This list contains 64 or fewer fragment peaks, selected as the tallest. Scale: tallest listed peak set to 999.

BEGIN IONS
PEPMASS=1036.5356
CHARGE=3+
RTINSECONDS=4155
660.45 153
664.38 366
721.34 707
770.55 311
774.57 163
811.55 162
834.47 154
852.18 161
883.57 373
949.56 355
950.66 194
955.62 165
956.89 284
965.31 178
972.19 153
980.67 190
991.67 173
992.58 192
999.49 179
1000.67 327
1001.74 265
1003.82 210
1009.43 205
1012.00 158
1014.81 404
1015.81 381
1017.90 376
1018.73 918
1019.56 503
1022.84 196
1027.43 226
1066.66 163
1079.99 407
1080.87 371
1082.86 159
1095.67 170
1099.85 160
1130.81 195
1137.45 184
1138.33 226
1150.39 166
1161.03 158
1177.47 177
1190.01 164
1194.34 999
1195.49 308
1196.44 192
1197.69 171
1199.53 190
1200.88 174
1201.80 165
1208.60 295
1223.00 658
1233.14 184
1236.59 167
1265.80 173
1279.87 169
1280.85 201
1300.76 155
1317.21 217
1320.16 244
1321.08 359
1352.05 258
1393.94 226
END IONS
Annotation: 664.38 (y5); 721.34 (y6); 834.47 (y7); 949.56 (y8); 770.55 (b7); 980.67 (b9); 1095.67 (b10); 1208.60 (b11); 1265.80 (b12); 1393.94 (b14); 883.57 (b17 2+); 1079.99 (b20 2+); 1194.34 (b22 2+); 1223.00 (b23 2+); 1321.08 (b25 2+)
Sequence: LPFLDIAPLDIGGADQEFFVDIGPVC[Propionamide]FK
P(correct): 0.35
Lower-ranked matches: another sequence or form (0.65)

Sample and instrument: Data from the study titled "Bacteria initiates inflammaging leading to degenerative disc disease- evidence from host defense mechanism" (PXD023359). The specimen is from Homo sapiens. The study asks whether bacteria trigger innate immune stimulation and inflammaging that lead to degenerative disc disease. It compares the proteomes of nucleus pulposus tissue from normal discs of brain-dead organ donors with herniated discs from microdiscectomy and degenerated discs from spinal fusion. Sample details: clinical group: herniated disc. Proteins were subjected to digestion with trypsin. Acquired on LTQ Orbitrap Velos with CID. Expect fragment mass errors of up to 0.5 m/z.